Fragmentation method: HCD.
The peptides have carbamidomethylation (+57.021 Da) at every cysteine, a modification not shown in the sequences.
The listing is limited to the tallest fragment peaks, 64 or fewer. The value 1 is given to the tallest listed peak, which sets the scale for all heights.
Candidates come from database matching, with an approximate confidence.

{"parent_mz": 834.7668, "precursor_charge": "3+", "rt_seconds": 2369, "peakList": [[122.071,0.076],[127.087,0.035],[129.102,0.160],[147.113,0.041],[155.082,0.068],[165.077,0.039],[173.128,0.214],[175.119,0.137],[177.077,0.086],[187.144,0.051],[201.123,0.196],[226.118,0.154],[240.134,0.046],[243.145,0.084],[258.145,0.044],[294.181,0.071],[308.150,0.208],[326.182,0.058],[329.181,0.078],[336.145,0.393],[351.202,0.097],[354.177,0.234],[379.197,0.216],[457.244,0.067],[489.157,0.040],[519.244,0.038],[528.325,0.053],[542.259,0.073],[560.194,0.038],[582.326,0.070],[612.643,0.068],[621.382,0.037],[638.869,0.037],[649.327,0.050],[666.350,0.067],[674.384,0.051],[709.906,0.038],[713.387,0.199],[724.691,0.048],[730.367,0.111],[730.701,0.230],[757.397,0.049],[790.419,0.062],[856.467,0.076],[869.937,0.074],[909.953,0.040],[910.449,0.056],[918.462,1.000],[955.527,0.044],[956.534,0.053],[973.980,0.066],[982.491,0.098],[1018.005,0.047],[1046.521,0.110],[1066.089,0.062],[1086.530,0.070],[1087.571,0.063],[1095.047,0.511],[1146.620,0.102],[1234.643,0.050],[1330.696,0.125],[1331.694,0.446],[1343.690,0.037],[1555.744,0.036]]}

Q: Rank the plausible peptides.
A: SLLPGAQPCCAALPGTMRPLHVR
Match probability: 0.99
Lower-ranked matches: none in contention

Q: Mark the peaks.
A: 173.128 = a2, 175.119 = y1, 201.123 = b2, 226.118 = internal PGA, 354.177 = internal PGAQ, 489.157 = internal PCCA, 560.194 = internal PCCAA, 582.326 = y10++, 621.382 = y5, 638.869 = y11++, 674.384 = y12++, 709.906 = y13++, 730.367 = y20+++, 730.701 = y20+++ 13C, 869.937 = y15++, 909.953 = y16-NH3++, 910.449 = y16-NH3++ 13C, 918.462 = y16++, 973.980 = y17-NH3++, 982.491 = y17++, 1018.005 = y18++, 1046.521 = b20++, 1086.530 = y20-NH3++, 1095.047 = y20++, 1146.620 = y10-NH3